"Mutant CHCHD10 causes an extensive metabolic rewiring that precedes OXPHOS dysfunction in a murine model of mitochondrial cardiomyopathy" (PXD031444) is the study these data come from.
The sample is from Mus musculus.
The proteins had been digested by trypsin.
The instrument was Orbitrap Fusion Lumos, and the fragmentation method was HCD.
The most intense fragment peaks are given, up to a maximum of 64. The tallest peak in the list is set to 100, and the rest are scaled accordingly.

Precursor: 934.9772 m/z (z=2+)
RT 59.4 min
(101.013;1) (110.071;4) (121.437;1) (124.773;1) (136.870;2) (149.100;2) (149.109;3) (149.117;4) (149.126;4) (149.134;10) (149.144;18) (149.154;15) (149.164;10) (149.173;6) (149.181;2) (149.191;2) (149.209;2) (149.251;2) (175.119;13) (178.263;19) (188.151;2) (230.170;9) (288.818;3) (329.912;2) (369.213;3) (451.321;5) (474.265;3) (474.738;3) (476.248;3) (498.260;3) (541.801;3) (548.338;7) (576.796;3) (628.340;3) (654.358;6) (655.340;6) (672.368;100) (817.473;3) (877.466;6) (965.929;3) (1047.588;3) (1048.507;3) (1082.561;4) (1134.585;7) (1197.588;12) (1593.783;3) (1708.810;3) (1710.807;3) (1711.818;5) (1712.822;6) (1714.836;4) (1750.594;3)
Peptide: DK[+304.2071]WSNFDPTGLER
How sure: 0.99
Close rivals: none in contention
PTMs: a TMTpro tag on K2
Formula: C77[13C]7H126N20[15N]2O26
Calculated mass: 1867.9389 Da
Mass error: +0.5 ppm
Backbone bonds with an ion: 7 of 12
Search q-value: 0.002
From protein: ATPase family AAA domain-containing protein 3A (Atad3a, Q925I1)
Position in protein: 44-56
Organism: Mus musculus
Residues the ladder does not order: W3-S4, N5-F6, P8-T9, G10-E12
Ion assignments:
y1 +R: 175.119
y4 +GLE: 474.265
y6 +PT: 672.368
y9 +NFD: 1048.507
y12++ +K[+304.2071]WS: 877.466
b2 +DK[+304.2071]: 548.338
b6: 1082.561
b7 +D: 1197.588
y6-H2O: 654.358
y6-NH3: 655.340
internal-PTGL: 369.213
internal-PTGLE: 498.260